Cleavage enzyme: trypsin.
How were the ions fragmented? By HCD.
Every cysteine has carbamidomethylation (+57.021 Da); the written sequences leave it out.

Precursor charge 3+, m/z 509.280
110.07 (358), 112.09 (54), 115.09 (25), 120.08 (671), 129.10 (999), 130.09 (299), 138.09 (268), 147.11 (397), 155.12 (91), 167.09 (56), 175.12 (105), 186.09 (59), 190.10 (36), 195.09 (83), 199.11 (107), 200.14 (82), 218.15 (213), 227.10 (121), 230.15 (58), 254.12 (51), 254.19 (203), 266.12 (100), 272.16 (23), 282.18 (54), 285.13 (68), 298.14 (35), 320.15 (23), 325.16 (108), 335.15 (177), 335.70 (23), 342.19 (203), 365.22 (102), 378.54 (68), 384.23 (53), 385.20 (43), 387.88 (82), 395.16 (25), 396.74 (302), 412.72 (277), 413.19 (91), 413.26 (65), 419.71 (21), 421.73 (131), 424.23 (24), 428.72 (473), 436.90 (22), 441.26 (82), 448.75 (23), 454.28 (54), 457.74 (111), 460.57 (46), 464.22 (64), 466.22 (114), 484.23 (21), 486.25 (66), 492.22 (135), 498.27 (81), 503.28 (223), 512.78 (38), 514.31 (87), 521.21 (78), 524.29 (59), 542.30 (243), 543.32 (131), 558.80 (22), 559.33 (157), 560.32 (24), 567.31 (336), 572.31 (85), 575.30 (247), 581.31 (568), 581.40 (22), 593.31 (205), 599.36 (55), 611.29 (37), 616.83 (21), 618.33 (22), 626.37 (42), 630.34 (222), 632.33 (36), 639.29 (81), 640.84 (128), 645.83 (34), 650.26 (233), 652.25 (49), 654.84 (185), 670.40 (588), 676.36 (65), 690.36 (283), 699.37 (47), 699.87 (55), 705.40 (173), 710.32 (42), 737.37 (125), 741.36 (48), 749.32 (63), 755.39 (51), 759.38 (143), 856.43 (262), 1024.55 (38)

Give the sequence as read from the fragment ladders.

The precursor is at m/z 509.280, its charge is 3+, and its neutral mass is 1524.818 Da.

y ladder (C-terminus first), start = water + proton (19.018):
y1 147.11: +128.09 = K
y2 218.15: +71.04 = A
y3 365.22: +147.07 = F
y ion 630.34: +265.12 = a gap that could be H + Q
y ion 759.38: +129.04 = E
y ion 856.43: +97.05 = P
Taking the last y ion from MH+ leaves 669.40 = an unassigned stretch

The b series goes from the N-terminus, and its starting value is a proton (1.007):
b2 186.09: +185.08 = a gap that could be A + N, or G + Q
b3 342.19: +156.10 = R
b4 441.26: +99.07 = V
b5 542.30: +101.04 = T
b6 670.40: +128.10 = K
b ion 1024.55: +354.15 = an unassigned stretch

b 1024.55 plus y 630.34 differs from the neutral mass plus two protons by 128.06 = a gap that could be Q, or A + G
b 1024.55 plus y 365.22 differs from the neutral mass plus two protons by 137.06 = H

Result: <185.08>RVTKPE<128.06>HFAK, incomplete where a mass is shown.

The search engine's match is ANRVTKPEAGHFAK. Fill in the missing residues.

185.08: AN, 185.080 by calculation
128.06: AG, 128.059 by calculation
Calculated mass 1524.816 Da; observed 1524.818 Da.

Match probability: 0.99
Ions assigned: 110.07 (Imm-H) | 112.09 (Imm-R-NH3) | 120.08 (Imm-F) | 129.10 (y1-H2O) | 130.09 (y1-NH3) | 147.11 (y1) | 167.09 (int GH-CO) | 186.09 (b2) | 195.09 (int GH) | 199.11 (int PE-CO) | 200.14 (y2-H2O) | 218.15 (y2) | 227.10 (int PE) | 230.15 (int TK) | 266.12 (int AGH) | 285.13 (int HF) | 298.14 (int PEA) | 325.16 (b3-NH3) | 335.70 (b6++) | 342.19 (b3) | 365.22 (y3) | 384.23 (b7++) | 395.16 (int EAGH) | 413.19 (int AGHF) | 413.26 (a4) | 419.71 (y8-H2O++) | 424.23 (b4-NH3) | 428.72 (y8++) | 441.26 (b4) | 448.75 (b8++) | 492.22 (int PEAGH) | 503.28 (p-H2O+++) | 512.78 (b10++) | 514.31 (a5) | 524.29 (b5-H2O) | 542.30 (b5) | 572.31 (b11-H2O++) | 581.31 (b11++) | 630.34 (y6) | 639.29 (int PEAGHF) | 654.84 (b12++) | 670.40 (b6) | 690.36 (b13++) | 741.36 (y7-H2O) | 759.38 (y7) | 856.43 (y8) | 1024.55 (b10)